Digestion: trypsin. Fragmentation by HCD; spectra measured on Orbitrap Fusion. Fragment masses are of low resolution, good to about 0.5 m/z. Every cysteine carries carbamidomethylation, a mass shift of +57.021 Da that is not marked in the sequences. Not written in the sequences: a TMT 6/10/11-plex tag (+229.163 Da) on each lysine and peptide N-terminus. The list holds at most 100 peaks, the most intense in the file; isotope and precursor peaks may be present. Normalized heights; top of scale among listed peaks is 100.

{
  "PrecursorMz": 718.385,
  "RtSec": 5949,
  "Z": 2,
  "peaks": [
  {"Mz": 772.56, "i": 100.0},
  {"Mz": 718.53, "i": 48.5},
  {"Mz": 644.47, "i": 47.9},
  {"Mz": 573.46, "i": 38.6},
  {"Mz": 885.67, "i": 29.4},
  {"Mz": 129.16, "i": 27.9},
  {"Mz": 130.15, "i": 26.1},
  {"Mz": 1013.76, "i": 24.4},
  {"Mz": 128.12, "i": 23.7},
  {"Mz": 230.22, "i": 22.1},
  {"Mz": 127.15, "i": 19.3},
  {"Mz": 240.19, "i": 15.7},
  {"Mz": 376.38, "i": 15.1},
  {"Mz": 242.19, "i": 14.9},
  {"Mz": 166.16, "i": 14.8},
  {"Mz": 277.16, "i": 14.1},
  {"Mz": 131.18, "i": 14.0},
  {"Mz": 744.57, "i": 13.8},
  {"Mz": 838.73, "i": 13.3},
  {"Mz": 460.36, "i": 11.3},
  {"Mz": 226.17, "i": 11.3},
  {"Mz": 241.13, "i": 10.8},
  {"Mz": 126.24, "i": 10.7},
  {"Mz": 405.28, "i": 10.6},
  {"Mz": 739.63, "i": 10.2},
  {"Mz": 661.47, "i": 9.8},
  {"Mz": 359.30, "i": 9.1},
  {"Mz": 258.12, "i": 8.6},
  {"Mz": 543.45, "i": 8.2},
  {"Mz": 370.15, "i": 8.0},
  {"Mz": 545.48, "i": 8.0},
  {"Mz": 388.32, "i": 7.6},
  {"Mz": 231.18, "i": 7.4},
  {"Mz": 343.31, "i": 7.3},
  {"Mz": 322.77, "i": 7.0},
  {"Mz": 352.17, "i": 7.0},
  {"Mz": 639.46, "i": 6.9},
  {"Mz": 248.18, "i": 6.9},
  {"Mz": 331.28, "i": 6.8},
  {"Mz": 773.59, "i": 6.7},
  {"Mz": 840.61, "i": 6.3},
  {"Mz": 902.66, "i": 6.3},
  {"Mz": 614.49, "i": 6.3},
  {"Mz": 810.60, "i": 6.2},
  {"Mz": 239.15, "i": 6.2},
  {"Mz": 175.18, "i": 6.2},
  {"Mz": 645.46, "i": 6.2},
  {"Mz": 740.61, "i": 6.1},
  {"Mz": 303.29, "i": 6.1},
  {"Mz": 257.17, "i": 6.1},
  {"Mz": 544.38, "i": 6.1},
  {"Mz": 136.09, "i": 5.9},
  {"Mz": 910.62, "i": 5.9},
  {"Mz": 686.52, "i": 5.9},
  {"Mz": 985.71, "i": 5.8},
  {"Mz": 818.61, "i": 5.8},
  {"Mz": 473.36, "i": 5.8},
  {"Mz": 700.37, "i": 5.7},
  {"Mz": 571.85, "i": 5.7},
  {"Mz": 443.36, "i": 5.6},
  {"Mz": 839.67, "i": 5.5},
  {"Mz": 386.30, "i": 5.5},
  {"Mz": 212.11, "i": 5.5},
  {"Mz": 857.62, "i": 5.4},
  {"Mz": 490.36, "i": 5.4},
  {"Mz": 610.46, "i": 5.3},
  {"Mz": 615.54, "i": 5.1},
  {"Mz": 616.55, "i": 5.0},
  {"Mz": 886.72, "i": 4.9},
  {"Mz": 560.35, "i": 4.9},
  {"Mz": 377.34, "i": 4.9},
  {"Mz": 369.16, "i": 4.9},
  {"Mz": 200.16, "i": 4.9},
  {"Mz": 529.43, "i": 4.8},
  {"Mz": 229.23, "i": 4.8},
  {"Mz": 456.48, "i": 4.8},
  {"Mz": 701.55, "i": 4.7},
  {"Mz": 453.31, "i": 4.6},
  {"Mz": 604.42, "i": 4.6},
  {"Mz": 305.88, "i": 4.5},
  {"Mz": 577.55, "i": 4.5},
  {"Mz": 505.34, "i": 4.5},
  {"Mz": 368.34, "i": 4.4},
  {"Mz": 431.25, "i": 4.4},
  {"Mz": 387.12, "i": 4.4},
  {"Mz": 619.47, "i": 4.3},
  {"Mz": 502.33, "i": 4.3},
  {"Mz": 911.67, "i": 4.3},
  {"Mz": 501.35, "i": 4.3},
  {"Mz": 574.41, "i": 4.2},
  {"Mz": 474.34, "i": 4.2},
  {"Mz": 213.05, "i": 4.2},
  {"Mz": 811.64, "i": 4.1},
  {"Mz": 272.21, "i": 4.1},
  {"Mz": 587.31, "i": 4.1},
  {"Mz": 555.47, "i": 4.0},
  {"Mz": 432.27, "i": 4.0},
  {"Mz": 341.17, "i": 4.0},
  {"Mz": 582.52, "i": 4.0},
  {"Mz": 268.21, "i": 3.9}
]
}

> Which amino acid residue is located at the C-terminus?
F, phenylalanine.

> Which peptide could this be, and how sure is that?
ETLAQLQQEF
How sure: confident, 99%
Close rivals: n/a

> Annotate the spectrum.
  166.16 y1
  359.30 b1
  460.36 b2
  573.46 b3
  644.47 b4
  772.56 b5
  885.67 b6
  1013.76 b7
  277.16 y2-H2O
  405.28 y3-H2O
  555.47 b3-H2O
  331.28 a1
  545.48 a3
  744.57 a5
  985.71 a7
  574.41 b3 isotope
  645.46 b4 isotope
  773.59 b5 isotope
  886.72 b6 isotope

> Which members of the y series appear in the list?
y1.

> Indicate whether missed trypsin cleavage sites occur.
No site was missed.

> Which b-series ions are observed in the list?
b1, b2, b3, b4, b5, b6 and b7.

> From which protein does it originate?
Prefoldin subunit 6 (PFDN6, O15212), residues 106 to 115.